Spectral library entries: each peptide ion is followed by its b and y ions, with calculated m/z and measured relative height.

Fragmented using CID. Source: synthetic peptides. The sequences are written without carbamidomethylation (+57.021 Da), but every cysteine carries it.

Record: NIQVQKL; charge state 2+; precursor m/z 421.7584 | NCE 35
132.102 ... 5 <y1>
228.134 ... 38 <b2>
260.197 ... 23 <y2>
308.195 ... 2 <y5^2>
356.193 ... 75 <b3>
364.737 ... 12 <y6^2>
388.255 ... 14 <y3>
455.261 ... 17 <b4>
487.324 ... 24 <y4>
583.320 ... 26 <b5>
615.382 ... 100 <y5>
711.415 ... 23 <b6>

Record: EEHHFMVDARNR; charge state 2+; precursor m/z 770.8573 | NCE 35
289.162 ... 2 <y2>
396.151 ... 5 <b3>
504.756 ... 3 <y8^2>
516.300 ... 70 <y4>
533.210 ... 7 <b4>
573.285 ... 15 <y9^2>
631.327 ... 7 <y5>
641.815 ... 100 <y10^2>
680.279 ... 14 <b5>
683.802 ... 5 <b11^2>
706.336 ... 48 <y11^2>
730.395 ... 7 <y6>
811.319 ... 6 <b6>
861.436 ... 5 <y7>
910.388 ... 10 <b7>
1008.504 ... 19 <y8>
1025.415 ... 57 <b8>
1096.452 ... 1 <b9>
1145.563 ... 3 <y9>
1252.553 ... 2 <b10>
1366.596 ... 8 <b11>

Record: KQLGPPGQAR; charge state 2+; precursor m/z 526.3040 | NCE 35
175.119 ... 5 <y1>
246.156 ... 3 <y2>
257.161 ... 8 <b2>
262.663 ... 1 <b5^2>
264.648 ... 1 <y5^2>
311.190 ... 2 <b6^2>
313.174 ... 12 <y6^2>
339.700 ... 2 <b7^2>
341.685 ... 44 <y7^2>
370.245 ... 18 <b3>
374.215 ... 2 <y3>
398.227 ... 2 <y8^2>
403.730 ... 1 <b8^2>
427.266 ... 17 <b4>
431.236 ... 8 <y4>
439.248 ... 4 <b9^2>
462.257 ... 30 <y9^2>
528.289 ... 1 <y5>
621.372 ... 2 <b6>
625.342 ... 57 <y6>
678.393 ... 2 <b7>
682.363 ... 94 <y7>
795.447 ... 100 <y8>
806.452 ... 2 <b8>
877.489 ... 7 <b9>
923.506 ... 38 <y9>

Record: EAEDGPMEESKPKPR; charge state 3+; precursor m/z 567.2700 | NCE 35
356.727 ... 2 <y6^2>
400.267 ... 1 <y3>
421.248 ... 4 <y7^2>
445.157 ... 2 <b4>
485.769 ... 5 <y8^2>
497.319 ... 3 <y4>
551.290 ... 3 <y9^2>
599.816 ... 20 <y10^2>
628.327 ... 100 <y11^2>
685.840 ... 29 <y12^2>
750.362 ... 17 <y13^2>
785.880 ... 1 <y14^2>

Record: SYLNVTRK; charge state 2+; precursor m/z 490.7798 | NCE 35
147.113 ... 3 <y1>
251.103 ... 64 <b2>
252.169 ... 7 <y4^2>
303.214 ... 7 <y2>
309.190 ... 6 <y5^2>
364.187 ... 13 <b3>
365.732 ... 100 <y6^2>
404.262 ... 44 <y3>
417.727 ... 3 <b7^2>
447.264 ... 23 <y7^2>
478.230 ... 8 <b4>
503.330 ... 32 <y4>
577.298 ... 8 <b5>
617.373 ... 100 <y5>
678.346 ... 1 <b6>
730.457 ... 73 <y6>
834.447 ... 16 <b7>

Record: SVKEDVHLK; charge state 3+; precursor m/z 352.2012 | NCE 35
147.113 ... 4 <y1>
187.108 ... 8 <b2>
199.132 ... 15 <y3^2>
248.666 ... 100 <y4^2>
260.197 ... 11 <y2>
280.140 ... 1 <b5^2>
306.179 ... 20 <y5^2>
370.701 ... 2 <y6^2>
397.256 ... 16 <y3>
398.203 ... 12 <b7^2>
434.748 ... 47 <y7^2>
444.245 ... 4 <b4>
454.745 ... 7 <b8^2>
484.282 ... 5 <y8^2>
496.324 ... 3 <y4>
559.272 ... 42 <b5>
611.351 ... 2 <y5>
658.341 ... 2 <b6>
740.394 ... 5 <y6>

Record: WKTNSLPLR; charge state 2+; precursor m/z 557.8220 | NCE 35
175.119 ... 4 <y1>
288.203 ... 2 <y2>
315.182 ... 18 <b2>
385.256 ... 20 <y3>
400.735 ... 1 <y7^2>
416.229 ... 6 <b3>
464.782 ... 14 <y8^2>
470.766 ... 3 <b8^2>
498.340 ... 8 <y4>
530.272 ... 6 <b4>
585.372 ... 8 <y5>
617.304 ... 2 <b5>
699.415 ... 24 <y6>
730.388 ... 6 <b6>
800.462 ... 100 <y7>
928.557 ... 2 <y8>
940.525 ... 4 <b8>

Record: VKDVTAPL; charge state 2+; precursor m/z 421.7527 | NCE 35
228.171 ... 12 <b2>
229.155 ... 100 <y2>
300.192 ... 23 <y3>
343.198 ... 1 <b3>
356.205 ... 18 <b7^2>
372.219 ... 6 <y7^2>
401.239 ... 11 <y4>
442.266 ... 15 <b4>
543.314 ... 22 <b5>
614.351 ... 88 <b6>
615.335 ... 36 <y6>
711.404 ... 2 <b7>
743.430 ... 4 <y7>

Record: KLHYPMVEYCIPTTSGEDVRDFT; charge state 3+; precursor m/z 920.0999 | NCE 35
435.239 ... 2 <b7^2>
499.760 ... 1 <b8^2>
538.262 ... 8 <y4>
542.309 ... 4 <b4>
581.292 ... 4 <b9^2>
637.330 ... 12 <y5>
639.361 ... 1 <b5>
661.307 ... 23 <b10^2>
662.804 ... 35 <y12^2>
717.849 ... 100 <b11^2>
719.346 ... 15 <y13^2>
752.357 ... 5 <y6>
766.375 ... 4 <b12^2>
770.402 ... 2 <b6>
799.362 ... 2 <y14^2>
816.899 ... 10 <b13^2>
867.423 ... 19 <b14^2>
869.470 ... 7 <b7>
881.400 ... 21 <y7>
910.939 ... 8 <b15^2>
938.421 ... 13 <y8>
939.450 ... 6 <b16^2>
994.949 ... 2 <y17^2>
998.513 ... 5 <b8>
1003.971 ... 6 <b17^2>
1025.453 ... 15 <y9>
1061.485 ... 12 <b18^2>
1108.996 ... 7 <y19^2>
1111.019 ... 15 <b19^2>
1126.501 ... 9 <y10>
1161.576 ... 3 <b9>
1189.069 ... 7 <b20^2>
1190.527 ... 3 <y20^2>
1227.549 ... 4 <y11>
1246.583 ... 8 <b21^2>
1259.057 ... 3 <y21^2>
1320.117 ... 4 <b22^2>
1321.607 ... 5 <b10>
1324.602 ... 71 <y12>
1434.691 ... 29 <b11>
1437.686 ... 4 <y13>